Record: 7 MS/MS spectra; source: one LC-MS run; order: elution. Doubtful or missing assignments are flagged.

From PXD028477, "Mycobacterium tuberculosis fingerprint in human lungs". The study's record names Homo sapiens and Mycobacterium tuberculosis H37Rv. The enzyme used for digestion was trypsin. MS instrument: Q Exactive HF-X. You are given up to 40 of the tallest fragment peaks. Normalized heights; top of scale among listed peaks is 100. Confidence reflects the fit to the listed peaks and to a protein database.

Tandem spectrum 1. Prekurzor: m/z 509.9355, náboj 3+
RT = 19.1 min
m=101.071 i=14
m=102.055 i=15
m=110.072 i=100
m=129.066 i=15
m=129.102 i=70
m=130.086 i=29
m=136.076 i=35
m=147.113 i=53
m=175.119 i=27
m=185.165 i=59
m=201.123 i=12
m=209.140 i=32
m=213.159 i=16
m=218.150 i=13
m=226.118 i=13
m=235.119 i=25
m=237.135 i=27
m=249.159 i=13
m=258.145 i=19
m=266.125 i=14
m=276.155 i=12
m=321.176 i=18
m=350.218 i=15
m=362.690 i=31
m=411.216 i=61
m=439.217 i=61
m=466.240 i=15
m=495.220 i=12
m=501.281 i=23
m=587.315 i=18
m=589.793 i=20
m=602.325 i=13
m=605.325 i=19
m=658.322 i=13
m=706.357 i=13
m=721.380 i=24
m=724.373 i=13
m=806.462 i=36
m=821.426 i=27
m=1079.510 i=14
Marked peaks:
175.119 y1 +R
587.315 y5
724.373 y6 +H
362.690 y6^2
821.426 y7 +P
411.216 y7^2
1079.510 y9 +EE
589.793 y10^2 +V
658.322 y11^2 +H
439.217 y11^3
213.159 b2 +LV
350.218 b3 +H
706.357 y6-H2O
185.165 a2
201.123 int. TV
209.140 int. VH-CO
235.119 int. PH
237.135 int. VH
495.220 int. HVEE
102.055 imm(E)
110.072 imm(H)
Best candidate: LVHVEEPHT(-18.01)ETVR
Conf.: less likely
Lower-ranked matches: LVHVEEPHTET(-18.01)VR - less likely; LVHVEEPHTE(-18.01)TVR - less likely
Positional isomers that this scan does not fully resolve.

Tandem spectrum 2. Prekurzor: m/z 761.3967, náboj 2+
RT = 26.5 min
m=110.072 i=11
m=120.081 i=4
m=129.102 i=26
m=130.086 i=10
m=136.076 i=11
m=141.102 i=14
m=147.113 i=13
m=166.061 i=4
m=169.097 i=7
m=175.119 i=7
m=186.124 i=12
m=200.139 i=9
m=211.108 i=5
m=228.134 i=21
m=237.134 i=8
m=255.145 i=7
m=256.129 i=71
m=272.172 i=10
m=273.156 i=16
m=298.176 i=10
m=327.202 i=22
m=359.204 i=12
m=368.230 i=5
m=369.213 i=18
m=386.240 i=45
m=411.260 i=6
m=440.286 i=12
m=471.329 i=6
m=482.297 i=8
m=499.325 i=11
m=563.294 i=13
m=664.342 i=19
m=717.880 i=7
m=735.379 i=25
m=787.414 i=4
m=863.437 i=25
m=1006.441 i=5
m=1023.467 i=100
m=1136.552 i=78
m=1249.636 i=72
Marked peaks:
175.119 y1 +R
272.172 y2 +P
359.204 y3 +S
563.294 y5 +GF
664.342 y6 +T
735.379 y7 +A
863.437 y8 +Q
1023.467 y9 +C(+57.02)
1136.552 y10 +I
1249.636 y11 +L
717.880 y12^2 +K(+57.02)
273.156 b2 +SK(+57.02)
386.240 b3 +L
499.325 b4 +I
787.414 b6 +C(+57.02)Q
1006.441 y9-NH3
255.145 b2-H2O
256.129 b2-NH3
368.230 b3-H2O
369.213 b3-NH3
482.297 b4-NH3
471.329 a4
120.081 imm(F)
Best candidate: SK(+57.02)LIC(+57.02)QATGFSPR
Conf.: more likely than not

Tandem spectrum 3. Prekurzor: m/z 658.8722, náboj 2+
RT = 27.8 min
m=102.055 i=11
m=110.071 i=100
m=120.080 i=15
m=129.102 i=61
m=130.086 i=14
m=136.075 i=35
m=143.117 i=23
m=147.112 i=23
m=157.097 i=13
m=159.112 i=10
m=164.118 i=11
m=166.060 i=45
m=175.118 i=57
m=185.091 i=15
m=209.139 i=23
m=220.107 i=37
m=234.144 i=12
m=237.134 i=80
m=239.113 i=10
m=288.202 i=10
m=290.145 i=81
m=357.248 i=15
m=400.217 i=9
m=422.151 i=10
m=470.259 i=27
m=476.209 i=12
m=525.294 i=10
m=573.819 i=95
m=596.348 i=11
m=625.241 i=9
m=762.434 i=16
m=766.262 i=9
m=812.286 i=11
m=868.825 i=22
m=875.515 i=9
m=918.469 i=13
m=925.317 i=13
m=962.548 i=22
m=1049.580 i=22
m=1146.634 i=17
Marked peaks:
147.112 y1 +K
234.144 y2 +S
762.434 y6
875.515 y7 +I
962.548 y8 +S
1049.580 y9 +S
525.294 y9^2
1146.634 y10 +P
573.819 y10^2
129.102 y1-H2O
130.086 y1-NH3
143.117 a2
102.055 imm(E)
Best candidate: GLPSSIEK(+57.02)TISK
Conf.: more likely than not
Lower-ranked matches: GLPSSIE(+57.02)KTISK - less likely
Positional isomers that this scan does not fully resolve.

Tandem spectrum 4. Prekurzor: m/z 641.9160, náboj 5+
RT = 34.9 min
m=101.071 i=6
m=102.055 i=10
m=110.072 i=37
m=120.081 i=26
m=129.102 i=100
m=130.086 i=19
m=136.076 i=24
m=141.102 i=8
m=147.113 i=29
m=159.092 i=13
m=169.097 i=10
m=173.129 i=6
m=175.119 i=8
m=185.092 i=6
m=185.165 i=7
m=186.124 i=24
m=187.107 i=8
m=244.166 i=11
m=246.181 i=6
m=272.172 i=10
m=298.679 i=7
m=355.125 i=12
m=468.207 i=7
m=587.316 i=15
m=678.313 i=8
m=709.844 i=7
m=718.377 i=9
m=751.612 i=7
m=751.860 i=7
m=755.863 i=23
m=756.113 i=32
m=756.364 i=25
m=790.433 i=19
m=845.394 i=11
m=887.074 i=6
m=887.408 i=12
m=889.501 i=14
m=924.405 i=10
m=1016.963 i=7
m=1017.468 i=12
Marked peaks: no assignments
Best candidate: unidentified

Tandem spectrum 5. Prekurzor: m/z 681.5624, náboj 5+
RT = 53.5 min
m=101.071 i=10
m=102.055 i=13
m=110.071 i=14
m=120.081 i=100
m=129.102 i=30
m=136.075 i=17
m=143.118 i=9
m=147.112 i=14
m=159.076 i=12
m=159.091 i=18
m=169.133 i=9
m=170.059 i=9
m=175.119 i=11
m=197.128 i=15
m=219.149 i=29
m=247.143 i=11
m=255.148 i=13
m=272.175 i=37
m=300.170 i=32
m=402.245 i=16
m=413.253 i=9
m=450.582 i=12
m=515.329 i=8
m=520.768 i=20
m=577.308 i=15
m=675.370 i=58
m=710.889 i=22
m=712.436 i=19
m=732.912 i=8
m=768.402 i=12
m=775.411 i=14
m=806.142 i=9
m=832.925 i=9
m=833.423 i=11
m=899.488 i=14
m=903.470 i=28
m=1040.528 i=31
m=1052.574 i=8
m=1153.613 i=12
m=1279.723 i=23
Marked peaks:
175.119 y1 +R
402.245 y4 +GGL
515.329 y5 +I
775.411 y7 +EM
903.470 y8 +Q
1040.528 y9 +H
520.768 y9^2
1153.613 y10 +I
577.308 y10^2
675.370 y12^2 +PV
450.582 y12^3
710.889 y13^2 +A
768.402 y14^2 +D
832.925 y15^2 +E
300.170 b2 +WL
413.253 b3 +I
732.912 b12^2
272.175 a2
169.133 int. PV-CO
197.128 int. PV
219.149 int. VF-CO
247.143 int. VF
101.071 imm(Q)
102.055 imm(E)
110.071 imm(H)
120.081 imm(F)
159.091 imm(W)
833.423 y15^2 iso1
Best candidate: WLILEK(+57.02)QKPDGVFQEDAPVIHQEMIGGLR
Conf.: less likely
Lower-ranked matches: WLILEKQK(+57.02)PDGVFQEDAPVIHQEMIGGLR - less likely
Positional isomers that this scan does not fully resolve.

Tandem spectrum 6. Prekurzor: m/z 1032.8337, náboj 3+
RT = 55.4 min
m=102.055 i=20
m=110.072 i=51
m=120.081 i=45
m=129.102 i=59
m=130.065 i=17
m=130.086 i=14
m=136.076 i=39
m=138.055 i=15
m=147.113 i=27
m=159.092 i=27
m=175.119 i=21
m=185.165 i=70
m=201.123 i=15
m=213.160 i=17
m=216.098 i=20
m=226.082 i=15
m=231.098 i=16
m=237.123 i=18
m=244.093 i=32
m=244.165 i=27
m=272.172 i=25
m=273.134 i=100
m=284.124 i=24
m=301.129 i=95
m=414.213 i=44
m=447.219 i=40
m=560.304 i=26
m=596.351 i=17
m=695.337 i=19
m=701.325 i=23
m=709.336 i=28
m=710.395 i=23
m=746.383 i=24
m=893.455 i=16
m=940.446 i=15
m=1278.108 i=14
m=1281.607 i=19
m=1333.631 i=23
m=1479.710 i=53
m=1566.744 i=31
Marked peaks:
147.113 y1 +K
447.219 y4 +GNE
560.304 y5 +L
746.383 y6 +W
893.455 y7 +F
1281.607 y11
1479.710 y13 +PT
1566.744 y14 +S
1278.108 y22^2
301.129 b2 +NW
414.213 b3 +I
709.336 b11^2
129.102 y1-H2O
130.086 y1-NH3
1333.631 y23-NH3^2
273.134 a2
201.123 int. LS
216.098 int. NE-CO
226.082 int. NE-H2O
231.098 int. TE
244.093 int. NE
102.055 imm(E)
110.072 imm(H)
120.081 imm(F)
136.076 imm(Y)
159.092 imm(W)
Best candidate: NWIQYK(+57.02)EGFGHLSPTGTTEFWLGNEK
Conf.: less likely
Lower-ranked matches: NWIQYKEGFGH(+57.02)LSPTGTTEFWLGNEK - less likely
Positional isomers that this scan does not fully resolve.

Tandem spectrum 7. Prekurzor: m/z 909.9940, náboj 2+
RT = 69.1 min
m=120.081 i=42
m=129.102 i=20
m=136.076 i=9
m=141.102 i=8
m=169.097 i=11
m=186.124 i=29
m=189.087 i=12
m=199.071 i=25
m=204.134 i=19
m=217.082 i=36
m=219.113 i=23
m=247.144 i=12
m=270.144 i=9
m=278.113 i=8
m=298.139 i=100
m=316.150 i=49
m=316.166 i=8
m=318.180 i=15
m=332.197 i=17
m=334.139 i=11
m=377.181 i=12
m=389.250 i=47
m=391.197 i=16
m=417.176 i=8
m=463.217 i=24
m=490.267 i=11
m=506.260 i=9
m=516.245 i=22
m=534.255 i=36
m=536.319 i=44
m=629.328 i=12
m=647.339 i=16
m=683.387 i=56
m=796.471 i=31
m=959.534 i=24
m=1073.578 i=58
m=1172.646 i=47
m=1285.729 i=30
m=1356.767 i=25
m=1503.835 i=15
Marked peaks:
204.134 y2 +GK
389.250 y3 +K(+57.02)
536.319 y4 +F
683.387 y5 +F
796.471 y6 +I
959.534 y7 +Y
1073.578 y8 +N
1172.646 y9 +V
1285.729 y10 +L
1356.767 y11 +A
1503.835 y12 +F
217.082 b2 +DT
316.150 b3 +V
463.217 b4 +F
534.255 b5 +A
647.339 b6 +L
129.102 y1-H2O
186.124 y2-H2O
199.071 b2-H2O
298.139 b3-H2O
516.245 b5-H2O
629.328 b6-H2O
189.087 a2
506.260 a5
219.113 int. FA
247.144 int. VF
278.113 int. NY
318.180 int. VFA
332.197 int. FAL
377.181 int. VNY
391.197 int. NYI
490.267 int. LVNY
120.081 imm(F)
136.076 imm(Y)
Best candidate: DTVFALVNYIFFK(+57.02)GK
Conf.: more likely than not